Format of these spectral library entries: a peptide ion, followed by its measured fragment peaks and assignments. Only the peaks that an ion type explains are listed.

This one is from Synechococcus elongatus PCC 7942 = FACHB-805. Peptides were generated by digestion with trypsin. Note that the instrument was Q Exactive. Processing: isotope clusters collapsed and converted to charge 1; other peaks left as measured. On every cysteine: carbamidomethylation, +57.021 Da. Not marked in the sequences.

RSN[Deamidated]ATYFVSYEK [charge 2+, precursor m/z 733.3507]
359.167 100% <b3>;
136.076 99% <imm Y>;
120.081 40% <imm F>;
130.086 37% <y1-NH3>;
129.102 36% <y1-H2O>;
258.144 27% <y2-H2O>;
147.113 27% <y1>;
694.315 23% <b6>;
439.217 19% <y3>;
841.385 19% <b7>;
276.155 18% <y2>;
526.250 17% <y4>;
1107.531 14% <y9>;
244.139 9% <b2>
Estimated confidence: 0.99

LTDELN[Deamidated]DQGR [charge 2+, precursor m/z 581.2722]
947.404 100% <y8>;
590.255 94% <y5>;
187.144 85% <a2>;
175.119 83% <y1>;
360.200 65% <y3>;
475.227 40% <y4>;
703.345 34% <y6>;
215.140 20% <b2>;
197.128 18% <b2-H2O>;
158.092 12% <y1-NH3>
Estimated confidence: 0.99